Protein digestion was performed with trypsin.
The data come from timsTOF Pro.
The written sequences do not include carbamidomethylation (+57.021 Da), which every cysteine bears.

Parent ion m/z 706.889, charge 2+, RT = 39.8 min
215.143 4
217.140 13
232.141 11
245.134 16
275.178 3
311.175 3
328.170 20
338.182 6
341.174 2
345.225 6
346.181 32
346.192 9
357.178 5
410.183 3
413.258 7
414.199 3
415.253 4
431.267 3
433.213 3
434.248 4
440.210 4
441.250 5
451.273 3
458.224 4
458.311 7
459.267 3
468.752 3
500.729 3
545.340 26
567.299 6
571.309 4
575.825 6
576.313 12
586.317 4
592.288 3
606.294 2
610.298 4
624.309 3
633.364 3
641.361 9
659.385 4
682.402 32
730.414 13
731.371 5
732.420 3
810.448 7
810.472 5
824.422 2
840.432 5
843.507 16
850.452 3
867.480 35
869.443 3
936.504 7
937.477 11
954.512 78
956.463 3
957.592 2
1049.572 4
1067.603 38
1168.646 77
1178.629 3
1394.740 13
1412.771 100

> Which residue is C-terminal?
Arginine (R).

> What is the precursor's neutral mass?
The neutral mass is 1411.763 Da, from (m/z − 1.00728) × 2.

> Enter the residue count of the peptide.
Peptide length = 13 residues.

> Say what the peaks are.
232.141: y2 +GR
345.225: y3 +I
458.311: y4 +I
545.340: y5 +S
682.402: y6 +H
810.448: y7 +Q
867.480: y8 +G
434.248: y8^2+
954.512: y9 +S
1067.603: y10 +L
1168.646: y11 +T
641.361: y12^2+ +L
245.134: b2 +ML
346.181: b3 +T
459.267: b4 +L
731.371: b7 +SGQ
850.452: y8-17
936.504: y9-18
937.477: y9-17
468.752: y9-18^2+
1049.572: y10-18
575.825: y11-18^2+
576.313: y11-17^2+
328.170: b3-18
441.250: b4-18
217.140: a2
431.267: a4
1412.771: precursor
338.182: int HSI
415.253: int LTLS

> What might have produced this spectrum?
MLTLSGQHSIIGR, probability 0.99

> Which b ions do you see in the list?
b2, b3, b4 and b7.

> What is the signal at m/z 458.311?
The peak at m/z 458.311 is y4: the last 4 residues (IIGR), charge 1+.

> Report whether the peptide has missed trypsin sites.
It has none.